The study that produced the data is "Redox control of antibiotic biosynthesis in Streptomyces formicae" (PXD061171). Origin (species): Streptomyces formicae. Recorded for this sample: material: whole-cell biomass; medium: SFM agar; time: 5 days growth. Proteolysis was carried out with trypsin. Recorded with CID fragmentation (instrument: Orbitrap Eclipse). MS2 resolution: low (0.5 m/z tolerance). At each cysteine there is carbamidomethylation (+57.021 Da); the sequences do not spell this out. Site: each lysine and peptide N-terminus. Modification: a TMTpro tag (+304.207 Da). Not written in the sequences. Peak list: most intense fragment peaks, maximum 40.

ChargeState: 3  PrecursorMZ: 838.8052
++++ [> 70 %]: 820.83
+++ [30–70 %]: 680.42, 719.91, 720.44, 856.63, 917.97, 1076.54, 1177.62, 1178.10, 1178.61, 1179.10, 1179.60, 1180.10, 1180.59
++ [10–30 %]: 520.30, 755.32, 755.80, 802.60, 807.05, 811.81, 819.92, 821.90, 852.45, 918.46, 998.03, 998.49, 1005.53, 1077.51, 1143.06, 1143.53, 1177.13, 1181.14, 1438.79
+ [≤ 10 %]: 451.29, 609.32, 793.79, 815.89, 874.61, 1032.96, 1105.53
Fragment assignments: [(451.29, "y1"), (609.32, "y3"), (680.42, "y4"), (852.45, "y6"), (1438.79, "y9"), (719.91, "y9++"), (755.32, "y10++"), (819.92, "y11++"), (998.03, "y15++"), (520.30, "b3"), (1005.53, "b8"), (1076.54, "b9"), (917.97, "b14++"), (1032.96, "b17++"), (1077.51, "b9 iso1")]
Sequence: GSAPATSEAPGKGDASAK
Confidence: confident, 99%
PTMs: only the fixed ones; Molecular formula: C89[13C]21H183N23[15N]6O36; Calculated mass: 2513.3907 Da; Mass error: +1.2 ppm; Intensity explained: 31%; Bond coverage: 8 of 17; Precursor neutral mass: 2513.394 Da